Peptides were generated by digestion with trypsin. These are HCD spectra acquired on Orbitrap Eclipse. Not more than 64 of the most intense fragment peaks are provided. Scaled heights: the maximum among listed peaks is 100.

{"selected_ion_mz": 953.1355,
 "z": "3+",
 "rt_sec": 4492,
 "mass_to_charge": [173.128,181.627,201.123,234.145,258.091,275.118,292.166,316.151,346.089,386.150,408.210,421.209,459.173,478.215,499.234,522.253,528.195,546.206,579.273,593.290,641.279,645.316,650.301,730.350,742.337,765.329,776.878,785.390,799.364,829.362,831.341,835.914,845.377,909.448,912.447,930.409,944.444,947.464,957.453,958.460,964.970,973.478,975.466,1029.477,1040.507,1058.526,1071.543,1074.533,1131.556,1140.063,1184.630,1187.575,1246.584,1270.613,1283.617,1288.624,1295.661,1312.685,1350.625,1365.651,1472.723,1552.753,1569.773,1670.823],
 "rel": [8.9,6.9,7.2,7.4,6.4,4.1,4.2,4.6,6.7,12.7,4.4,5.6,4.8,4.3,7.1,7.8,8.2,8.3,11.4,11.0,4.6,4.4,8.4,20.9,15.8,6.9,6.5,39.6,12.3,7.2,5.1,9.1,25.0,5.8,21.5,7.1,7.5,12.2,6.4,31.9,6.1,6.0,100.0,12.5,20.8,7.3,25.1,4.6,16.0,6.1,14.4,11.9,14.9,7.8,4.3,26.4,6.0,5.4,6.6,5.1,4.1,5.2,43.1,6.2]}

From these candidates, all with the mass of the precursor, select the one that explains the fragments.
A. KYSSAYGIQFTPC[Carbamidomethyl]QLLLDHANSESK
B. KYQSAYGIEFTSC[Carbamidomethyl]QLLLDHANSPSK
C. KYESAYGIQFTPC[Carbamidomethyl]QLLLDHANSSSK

The peptide is KYESAYGIQFTPC[Carbamidomethyl]QLLLDHANSSSK (C). b and y ion matches: 3 for A, 11 for B and 29 for C.

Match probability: 99%
Identified fragments: 234.145 y2, 258.091 internal PC[Carbamidomethyl], 292.166 b2, 386.150 internal PC[Carbamidomethyl]Q, 408.210 y4, 421.209 b3, 499.234 internal PC[Carbamidomethyl]QL, 522.253 y5, 579.273 b5, 593.290 y6, 730.350 y7, 742.337 b6, 776.878 y14-NH3(2+), 785.390 y14(2+), 799.364 b7, 835.914 y15(2+), 845.377 y8, 909.448 y16(2+), 912.447 b8, 947.464 parent-NH3(3+), 958.460 y9, 964.970 y17-NH3(2+), 973.478 y17(2+), 1040.507 b9, 1058.526 y19(2+), 1071.543 y10, 1131.556 y20-NH3(2+), 1140.063 y20(2+), 1184.630 y11, 1187.575 b10, 1270.613 b11-H2O, 1283.617 y23(2+), 1288.624 b11, 1295.661 y12-NH3, 1312.685 y12, 1472.723 y13, 1552.753 y14-NH3, 1569.773 y14, 1670.823 y15
Probably mixed in: SLDDDLDGVPLDATEDSK, charge 2, m/z 952.94; its peaks: 201.123 b2, 316.151 b3, 478.215 y4, 546.206 b5, 650.301 y6, 765.329 y7, 831.341 b8, 930.409 b9, 975.466 y9, 1074.533 y10, 1246.584 y12